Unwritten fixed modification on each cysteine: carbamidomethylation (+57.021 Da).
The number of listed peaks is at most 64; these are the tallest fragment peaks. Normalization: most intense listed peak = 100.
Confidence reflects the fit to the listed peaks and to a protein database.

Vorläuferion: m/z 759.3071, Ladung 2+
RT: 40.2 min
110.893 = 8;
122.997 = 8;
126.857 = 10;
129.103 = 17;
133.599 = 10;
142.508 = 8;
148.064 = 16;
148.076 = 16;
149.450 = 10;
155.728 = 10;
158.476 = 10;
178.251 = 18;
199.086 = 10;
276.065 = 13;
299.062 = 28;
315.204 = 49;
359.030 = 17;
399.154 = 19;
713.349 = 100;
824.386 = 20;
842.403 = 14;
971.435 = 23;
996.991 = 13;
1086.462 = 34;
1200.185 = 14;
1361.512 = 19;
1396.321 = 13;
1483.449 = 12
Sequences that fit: {"GVDCDEEPEGDPAK": "strong, 90%"}
Bond coverage: 5 of 13
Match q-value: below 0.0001
Fragment annotation: a2 = 129.103; int. DC = 276.065; y3 = 315.204; int. PEGD = 399.154; y7 = 713.349; y8-H2O = 824.386; y9 = 971.435; y10 = 1086.462; y12 = 1361.512

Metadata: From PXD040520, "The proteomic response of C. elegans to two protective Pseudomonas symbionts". The sample analysed here came from Caenorhabditis elegans. Sample details: material: whole body; genotype: wild type; treatment: Escherichia coli OP50 (control); time: 12 h post L4 (young adult); medium: peptone-free medium plates. The sample was digested using trypsin. Instrument = Orbitrap Fusion Lumos; fragmentation = HCD.